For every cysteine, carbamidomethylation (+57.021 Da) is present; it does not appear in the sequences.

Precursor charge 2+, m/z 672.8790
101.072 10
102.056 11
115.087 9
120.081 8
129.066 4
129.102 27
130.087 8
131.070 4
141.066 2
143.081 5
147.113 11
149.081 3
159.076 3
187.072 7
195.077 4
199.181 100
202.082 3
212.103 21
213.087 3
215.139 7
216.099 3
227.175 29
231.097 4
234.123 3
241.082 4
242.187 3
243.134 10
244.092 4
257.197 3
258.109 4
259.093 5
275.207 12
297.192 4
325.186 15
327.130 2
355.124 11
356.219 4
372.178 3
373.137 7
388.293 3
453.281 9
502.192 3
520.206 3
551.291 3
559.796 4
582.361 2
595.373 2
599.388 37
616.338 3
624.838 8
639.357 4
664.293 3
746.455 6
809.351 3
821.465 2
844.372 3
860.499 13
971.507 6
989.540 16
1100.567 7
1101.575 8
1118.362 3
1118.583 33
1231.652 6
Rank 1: IIEENFPNIKK
Assignment confidence: toss-up
Other candidates: IIEENFPNLKK (toss-up)
Mass alone cannot separate the I and L versions.
Measured neutral mass: 1343.743 Da
Peak annotations for the leading candidate: 102.056: imm(E); 120.081: imm(F); 129.102: y1-H2O; 130.087: y1-NH3; 147.113: y1; 199.181: a2; 212.103: internal PN; 215.139: internal IE-CO; 216.099: internal EN-CO; 227.175: b2; 231.097: internal EE-CO; 241.082: internal EE-H2O; 242.187: internal IK; 243.134: internal IE; 244.092: internal EN; 257.197: y2-H2O; 259.093: internal EE; 275.207: y2; 325.186: internal PNI; 355.124: internal EEN-H2O; 356.219: b3; 372.178: internal IEE; 373.137: internal EEN; 388.293: y3; 453.281: internal PNIK; 520.206: internal EENF; 559.796: y9^2; 582.361: y5-NH3; 599.388: y5; 616.338: y10^2; 746.455: y6; 860.499: y7; 989.540: y8; 1100.567: y9-H2O; 1101.575: y9-H2O iso1; 1118.583: y9

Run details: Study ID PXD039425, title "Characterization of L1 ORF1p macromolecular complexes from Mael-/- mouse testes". The sample was obtained from Mus musculus. Proteolysis: trypsin. Fragment spectra were generated by HCD and measured on Q Exactive.